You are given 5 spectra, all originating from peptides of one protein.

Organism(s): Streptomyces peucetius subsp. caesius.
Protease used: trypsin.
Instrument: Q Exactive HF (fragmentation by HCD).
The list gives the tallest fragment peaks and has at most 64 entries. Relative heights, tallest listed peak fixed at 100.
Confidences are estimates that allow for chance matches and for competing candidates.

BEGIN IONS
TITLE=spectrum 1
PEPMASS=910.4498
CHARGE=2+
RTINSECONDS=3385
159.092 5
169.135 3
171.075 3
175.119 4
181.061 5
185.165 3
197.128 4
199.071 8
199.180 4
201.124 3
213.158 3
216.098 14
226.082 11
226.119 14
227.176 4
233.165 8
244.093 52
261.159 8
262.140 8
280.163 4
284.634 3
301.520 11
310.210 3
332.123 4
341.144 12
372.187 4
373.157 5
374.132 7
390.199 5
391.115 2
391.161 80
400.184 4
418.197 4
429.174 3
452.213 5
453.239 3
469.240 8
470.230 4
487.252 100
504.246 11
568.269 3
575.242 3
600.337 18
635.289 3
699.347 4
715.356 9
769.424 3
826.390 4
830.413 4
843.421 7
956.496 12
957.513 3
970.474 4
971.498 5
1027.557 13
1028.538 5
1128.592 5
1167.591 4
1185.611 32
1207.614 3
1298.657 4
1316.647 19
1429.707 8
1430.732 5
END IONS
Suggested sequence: NEFLMGTALQDLPQDK
Est. probability: 0.99
Marked peaks:
ion	m/z
a2	216.098
b2-H2O	226.082
PQ internal	226.119
FL-CO internal	233.165
b2	244.093
FL internal	261.159
y2	262.140
PQD internal	341.144
y3-H2O	372.187
b3-NH3	374.132
y3	390.199
b3	391.161
y4-H2O	469.240
y4-NH3	470.230
y4	487.252
b4	504.246
y5	600.337
b5	635.289
y6	715.356
y7-NH3	826.390
y7	843.421
y8	956.496
y9	1027.557
y10	1128.592
y11-H2O	1167.591
y11	1185.611
y12-H2O	1298.657
y12	1316.647

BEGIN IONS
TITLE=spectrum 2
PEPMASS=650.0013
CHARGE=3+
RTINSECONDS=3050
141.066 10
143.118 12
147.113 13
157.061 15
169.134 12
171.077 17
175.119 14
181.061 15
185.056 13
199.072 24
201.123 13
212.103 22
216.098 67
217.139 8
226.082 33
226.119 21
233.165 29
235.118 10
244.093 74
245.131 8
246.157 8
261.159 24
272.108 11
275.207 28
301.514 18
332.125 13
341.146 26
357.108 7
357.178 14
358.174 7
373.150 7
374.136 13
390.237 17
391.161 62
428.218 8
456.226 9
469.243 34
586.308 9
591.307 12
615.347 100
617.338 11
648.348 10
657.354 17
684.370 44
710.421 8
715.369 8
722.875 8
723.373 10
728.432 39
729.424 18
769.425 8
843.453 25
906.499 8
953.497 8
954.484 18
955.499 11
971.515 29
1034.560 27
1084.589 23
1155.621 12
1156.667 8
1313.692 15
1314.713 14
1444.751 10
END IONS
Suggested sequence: NEFLMGTALQDLPQDKK
Est. probability: 0.99
Marked peaks:
ion	m/z
y1	147.113
a2	216.098
b2-H2O	226.082
PQ internal	226.119
FL-CO internal	233.165
b2	244.093
LM internal	245.131
FL internal	261.159
y2	275.207
PQD internal	341.146
LQD internal	357.178
b3-H2O	373.150
b3-NH3	374.136
y3	390.237
b3	391.161
PQDK internal	469.243
y5	615.347
y12-H2O++	648.348
y12++	657.354
y6-H2O	710.421
y13++	722.875
y13++ M+1	723.373
y6	728.432
y7	843.453
y8-H2O	953.497
y8-NH3	954.484
y8	971.515
y9	1084.589
y10	1155.621
y12	1313.692
y13	1444.751

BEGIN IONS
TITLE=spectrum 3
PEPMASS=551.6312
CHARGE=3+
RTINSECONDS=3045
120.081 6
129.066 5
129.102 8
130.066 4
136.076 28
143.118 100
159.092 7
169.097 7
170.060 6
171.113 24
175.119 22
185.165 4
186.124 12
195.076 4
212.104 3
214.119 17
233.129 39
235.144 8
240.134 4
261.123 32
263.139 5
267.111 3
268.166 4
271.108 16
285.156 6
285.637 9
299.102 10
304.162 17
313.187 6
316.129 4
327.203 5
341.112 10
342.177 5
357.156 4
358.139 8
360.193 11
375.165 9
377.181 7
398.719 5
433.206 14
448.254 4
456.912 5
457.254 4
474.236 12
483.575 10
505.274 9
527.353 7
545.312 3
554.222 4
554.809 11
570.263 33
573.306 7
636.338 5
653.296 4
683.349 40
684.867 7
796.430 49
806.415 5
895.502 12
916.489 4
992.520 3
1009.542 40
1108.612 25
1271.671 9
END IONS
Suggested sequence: GINPYVNVILHEER
Est. probability: 0.99
Marked peaks:
ion	m/z
immonium Y	136.076
a2	143.118
b2	171.113
y1	175.119
VN-CO internal	186.124
NP internal	212.104
VN internal	214.119
PY-CO internal	233.129
YV-CO internal	235.144
PY internal	261.123
YV internal	263.139
HE internal	267.111
b3	285.156
y4++	285.637
y2	304.162
VNV internal	313.187
NVI internal	327.203
y5++	342.177
PYV internal	360.193
NPY internal	375.165
YVN internal	377.181
y6++	398.719
y3	433.206
y7++	448.254
y11+++	456.912
NPYV internal	474.236
y8++	505.274
y9++	554.809
y4	570.263
PYVNV internal	573.306
y10++	636.338
y5	683.349
y11++	684.867
y6	796.430
y7	895.502
y8-NH3	992.520
y8	1009.542
y9	1108.612
y10	1271.671

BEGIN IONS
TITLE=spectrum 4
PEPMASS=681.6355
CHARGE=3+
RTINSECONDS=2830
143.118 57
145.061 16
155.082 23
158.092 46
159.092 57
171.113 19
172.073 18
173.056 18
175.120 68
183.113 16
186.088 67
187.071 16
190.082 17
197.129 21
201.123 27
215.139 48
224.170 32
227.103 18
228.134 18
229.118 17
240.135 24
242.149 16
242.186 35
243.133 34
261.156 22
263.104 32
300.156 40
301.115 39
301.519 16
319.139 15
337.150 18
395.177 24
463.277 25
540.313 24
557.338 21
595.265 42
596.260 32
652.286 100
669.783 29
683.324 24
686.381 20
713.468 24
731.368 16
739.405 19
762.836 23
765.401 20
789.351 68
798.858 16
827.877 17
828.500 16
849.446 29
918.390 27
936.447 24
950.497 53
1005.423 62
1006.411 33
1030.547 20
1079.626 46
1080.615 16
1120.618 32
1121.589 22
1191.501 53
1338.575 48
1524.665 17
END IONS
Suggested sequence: FDGQASVFWSEHGPC[+57.0215]YR
Est. probability: 0.99
Marked peaks:
ion	m/z
y1-NH3	158.092
immonium W	159.092
y1	175.120
b2	263.104
DGQ internal	301.115
y6++	395.177
y4	595.265
y9++	596.260
y5	652.286
y10++	669.783
y12++	762.836
y6	789.351
y7	918.390
y8	1005.423
y9	1191.501
y10	1338.575
y12	1524.665

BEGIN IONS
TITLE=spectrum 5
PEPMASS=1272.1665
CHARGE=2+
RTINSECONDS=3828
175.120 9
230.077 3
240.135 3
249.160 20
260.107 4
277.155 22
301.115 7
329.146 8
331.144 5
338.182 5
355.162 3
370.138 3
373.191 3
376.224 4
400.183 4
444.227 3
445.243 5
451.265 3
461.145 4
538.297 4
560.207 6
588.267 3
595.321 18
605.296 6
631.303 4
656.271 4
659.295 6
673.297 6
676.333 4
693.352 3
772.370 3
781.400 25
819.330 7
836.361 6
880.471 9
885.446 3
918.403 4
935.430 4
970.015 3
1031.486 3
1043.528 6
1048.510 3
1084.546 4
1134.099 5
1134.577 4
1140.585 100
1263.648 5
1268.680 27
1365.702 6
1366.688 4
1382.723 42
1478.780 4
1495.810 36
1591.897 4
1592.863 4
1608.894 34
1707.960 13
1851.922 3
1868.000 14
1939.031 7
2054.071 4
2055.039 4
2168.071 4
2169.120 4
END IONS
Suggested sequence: YLVNDAC[+57.0215]VLLNKPYVWGSIYR
Est. probability: 0.99
Marked peaks:
ion	m/z
y1	175.120
ND internal	230.077
a2	249.160
C[+57.0215]V internal	260.107
b2	277.155
NDA internal	301.115
VND internal	329.146
AC[+57.0215]V internal	331.144
y2	338.182
C[+57.0215]VL internal	373.191
b3	376.224
VNDA internal	400.183
AC[+57.0215]VL internal	444.227
y3	451.265
NDAC[+57.0215] internal	461.145
y4	538.297
b5-NH3	588.267
y5	595.321
b5	605.296
b6-NH3	659.295
b6	676.333
y6	781.400
b7-NH3	819.330
b7	836.361
y7	880.471
b8-NH3	918.403
b8	935.430
y16++	970.015
b9-NH3	1031.486
y8	1043.528
b9	1048.510
y18++	1084.546
y19++	1134.099
y9	1140.585
prec-NH3++	1263.648
y10	1268.680
y11-NH3	1365.702
y11	1382.723
y12-NH3	1478.780
y12	1495.810
y13	1608.894
y14	1707.960
y15	1868.000
y16	1939.031
y17	2054.071

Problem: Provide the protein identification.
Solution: Adenylyltransferase/sulfurtransferase MoeZ (moeZ, A0ABY6IB72).

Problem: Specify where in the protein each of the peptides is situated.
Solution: GINPYVNVILHEER (105-118), YLVNDACVLLNKPYVWGSIYR (145-165), FDGQASVFWSEHGPCYR (166-182), NEFLMGTALQDLPQDK (329-344), NEFLMGTALQDLPQDKK (329-345).

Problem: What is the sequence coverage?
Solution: 69 of 392 residues (18%).